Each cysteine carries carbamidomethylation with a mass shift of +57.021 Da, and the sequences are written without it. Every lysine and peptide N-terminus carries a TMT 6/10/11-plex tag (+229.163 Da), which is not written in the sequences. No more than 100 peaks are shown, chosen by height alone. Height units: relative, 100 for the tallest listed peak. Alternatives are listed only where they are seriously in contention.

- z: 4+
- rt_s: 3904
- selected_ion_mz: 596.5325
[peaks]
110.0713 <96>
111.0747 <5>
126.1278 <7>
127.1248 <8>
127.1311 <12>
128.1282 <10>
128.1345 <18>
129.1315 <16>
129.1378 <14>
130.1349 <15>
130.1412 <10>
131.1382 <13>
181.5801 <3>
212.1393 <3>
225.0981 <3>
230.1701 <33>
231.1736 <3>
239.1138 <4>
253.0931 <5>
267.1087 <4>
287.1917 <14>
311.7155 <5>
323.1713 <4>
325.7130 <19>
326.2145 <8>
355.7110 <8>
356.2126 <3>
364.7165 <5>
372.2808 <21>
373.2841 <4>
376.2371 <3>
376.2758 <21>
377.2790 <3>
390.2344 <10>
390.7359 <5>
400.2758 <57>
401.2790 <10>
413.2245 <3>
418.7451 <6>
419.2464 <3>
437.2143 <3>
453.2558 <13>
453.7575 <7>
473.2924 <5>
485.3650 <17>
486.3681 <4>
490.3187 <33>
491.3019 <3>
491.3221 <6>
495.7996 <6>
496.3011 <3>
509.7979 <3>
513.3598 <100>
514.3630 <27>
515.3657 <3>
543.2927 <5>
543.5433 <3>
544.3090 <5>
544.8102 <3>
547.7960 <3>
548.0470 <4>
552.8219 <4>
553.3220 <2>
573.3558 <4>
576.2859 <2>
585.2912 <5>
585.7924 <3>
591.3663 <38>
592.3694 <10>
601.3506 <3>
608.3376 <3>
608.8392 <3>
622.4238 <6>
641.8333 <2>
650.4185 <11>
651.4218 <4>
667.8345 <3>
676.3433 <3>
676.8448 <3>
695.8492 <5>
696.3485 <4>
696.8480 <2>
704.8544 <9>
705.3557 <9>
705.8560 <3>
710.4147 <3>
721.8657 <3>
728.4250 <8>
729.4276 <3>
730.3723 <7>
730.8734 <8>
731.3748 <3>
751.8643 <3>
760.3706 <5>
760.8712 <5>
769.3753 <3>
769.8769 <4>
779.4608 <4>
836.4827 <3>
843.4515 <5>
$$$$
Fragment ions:
y1 +K 376.2758
y2 +N 490.3187
y3 +T 591.3663
y4 +H 728.4250
y4^2 364.7165
y5 +D 843.4515
b1 +G 287.1917
b2 +L 400.2758
b3 +L 513.3598
b4 +H 650.4185
b4^2 325.7130
b5 +E 779.4608
b5^2 390.2344
b6 +G 836.4827
b6^2 418.7451
y2-NH3 473.2924
y3-H2O 573.3558
y4-H2O 710.4147
y4-H2O^2 355.7110
y5-H2O^2 413.2245
y8-H3PO4^2 585.2912
y9-H3PO4^2 641.8333
b7-H3PO4^2 453.2558
b8-H3PO4^2 509.7979
a2 372.2808
a3 485.3650
a4 622.4238
DH-CO internal 225.0981
HT internal 239.1138
DH internal 253.0931
HE internal 267.1087
LHEG internal 437.2143
imm(H) 110.0713
intact tag 230.1701
tag reporter 126.1278
tag reporter 127.1248
tag reporter 127.1311
tag reporter 128.1282
tag reporter 128.1345
tag reporter 129.1315
tag reporter 129.1378
tag reporter 130.1349
tag reporter 130.1412
tag reporter 131.1382
imm(H) isotope 111.0747
intact tag isotope 231.1736
b4^2 isotope 326.2145
y4-H2O^2 isotope 356.2126
a2 isotope 373.2841
y1 isotope 377.2790
b5^2 isotope 390.7359
b2 isotope 401.2790
b6^2 isotope 419.2464
b7-H3PO4^2 isotope 453.7575
a3 isotope 486.3681
y2 isotope 491.3221
b3 isotope 514.3630
b3 2nd isotope 515.3657
y8-H3PO4^2 isotope 585.7924
y3 isotope 592.3694
b4 isotope 651.4218
y4 isotope 729.4276
Sequence: GLLHEGS(ph)LS(ph)QEDHTNK
Estimated probability: 0.99
Modifications: phosphorylation on S7 and phosphorylation on S9
Calculated monoisotopic mass: 2382.1024 Da
Precursor mass error: -0.6 ppm
Protein: Uncharacterized protein (PF3D7_1138700, Q8IHX8)
Taxon: Plasmodium falciparum
Precursor neutral mass: 2382.101 Da

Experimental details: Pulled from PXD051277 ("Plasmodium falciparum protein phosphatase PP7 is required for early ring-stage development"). Source organism: Plasmodium falciparum 3D7. Experimental condition: strain: 3D7 DiCre PP7-HA:loxP; material: schizonts (saponin-lysed parasite pellet); medium: RPMI 1640 with Albumax II in human erythrocytes; extract: SMOAC phosphopeptide enrichment, basic reversed-phase fractionation; tmt channels: vehicle (DMSO) vs rapamycin-induced PP7 disruption, 5 each; fraction: fraction 4. Cleaved with trypsin. Spectra from Orbitrap Eclipse, fragmentation method HCD.